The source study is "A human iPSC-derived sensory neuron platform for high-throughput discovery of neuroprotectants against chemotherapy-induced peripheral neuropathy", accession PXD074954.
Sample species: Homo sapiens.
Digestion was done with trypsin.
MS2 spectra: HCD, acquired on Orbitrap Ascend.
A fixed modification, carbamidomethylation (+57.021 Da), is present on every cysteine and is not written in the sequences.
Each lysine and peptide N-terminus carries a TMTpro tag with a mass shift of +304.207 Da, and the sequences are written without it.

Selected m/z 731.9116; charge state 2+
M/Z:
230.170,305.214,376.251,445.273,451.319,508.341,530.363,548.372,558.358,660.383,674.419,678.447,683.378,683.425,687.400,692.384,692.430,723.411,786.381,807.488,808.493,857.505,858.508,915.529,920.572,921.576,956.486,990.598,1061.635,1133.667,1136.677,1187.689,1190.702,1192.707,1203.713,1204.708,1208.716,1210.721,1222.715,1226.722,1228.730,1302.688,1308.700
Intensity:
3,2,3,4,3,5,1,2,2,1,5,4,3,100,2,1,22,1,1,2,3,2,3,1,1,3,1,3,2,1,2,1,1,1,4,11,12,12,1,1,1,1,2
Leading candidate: AS[Phospho]IEGLGK (probable, 90%)
Modified residues: phosphorylation on S2
Error: -0.2 ppm
Fragment ions:
305.214 intact tag
376.251 b(1)
445.273 b(2)-H3PO4
451.319 y(1)
508.341 y(2)
558.358 b(3)-H3PO4
678.447 y(4)
687.400 b(4)-H3PO4
807.488 y(5)
857.505 b(6)-H3PO4
920.572 y(6)